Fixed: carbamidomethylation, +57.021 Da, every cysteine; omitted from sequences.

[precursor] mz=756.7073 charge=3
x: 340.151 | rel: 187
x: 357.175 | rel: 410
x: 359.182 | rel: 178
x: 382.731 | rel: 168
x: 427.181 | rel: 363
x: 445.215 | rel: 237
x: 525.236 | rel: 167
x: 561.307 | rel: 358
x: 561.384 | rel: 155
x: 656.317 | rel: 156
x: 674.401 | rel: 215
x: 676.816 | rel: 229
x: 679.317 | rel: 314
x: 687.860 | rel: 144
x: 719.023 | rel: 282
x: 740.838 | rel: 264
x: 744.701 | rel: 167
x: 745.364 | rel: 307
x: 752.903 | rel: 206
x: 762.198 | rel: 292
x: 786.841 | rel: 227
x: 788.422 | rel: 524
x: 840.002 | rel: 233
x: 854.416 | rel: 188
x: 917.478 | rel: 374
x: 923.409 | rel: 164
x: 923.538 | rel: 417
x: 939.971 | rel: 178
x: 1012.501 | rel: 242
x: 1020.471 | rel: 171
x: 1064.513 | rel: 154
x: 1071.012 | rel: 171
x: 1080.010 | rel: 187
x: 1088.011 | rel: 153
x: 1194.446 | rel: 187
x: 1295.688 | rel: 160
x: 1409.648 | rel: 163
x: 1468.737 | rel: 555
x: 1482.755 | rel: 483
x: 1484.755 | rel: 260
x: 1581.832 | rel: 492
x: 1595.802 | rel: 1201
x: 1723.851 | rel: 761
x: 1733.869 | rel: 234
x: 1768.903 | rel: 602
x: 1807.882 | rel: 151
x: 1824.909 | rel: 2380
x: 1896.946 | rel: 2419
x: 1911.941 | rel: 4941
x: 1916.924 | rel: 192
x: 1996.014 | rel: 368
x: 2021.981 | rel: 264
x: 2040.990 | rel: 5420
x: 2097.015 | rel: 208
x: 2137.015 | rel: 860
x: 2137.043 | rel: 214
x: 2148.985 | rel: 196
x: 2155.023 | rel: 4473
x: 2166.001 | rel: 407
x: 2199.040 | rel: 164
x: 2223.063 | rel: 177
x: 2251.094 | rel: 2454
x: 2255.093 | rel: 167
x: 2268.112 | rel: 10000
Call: INESTQNWHQLENIGN[Ammonia-loss]FIK (65%)
Neutral mass: 2267.100 Da
Peak identities: [(2268.112, "p"), (2040.990, "y17"), (1911.941, "y16"), (2155.023, "y18"), (1824.909, "y15"), (1595.802, "y13"), (2137.015, "y18-H2O"), (1723.851, "y14"), (788.422, "y7"), (357.175, "b3"), (917.478, "y8"), (427.181, "b4-NH3"), (561.307, "y5"), (740.838, "b12(2+)"), (854.416, "b14(2+)"), (340.151, "b3-NH3"), (1295.688, "y11"), (1807.882, "y15-NH3")]

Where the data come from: Sample species: Homo sapiens. Protease for the digest: trypsin. Instrument used: timsTOF Pro. The peak lists were processed by MaxQuant, which moves fragments of known charge to their 1+ m/z.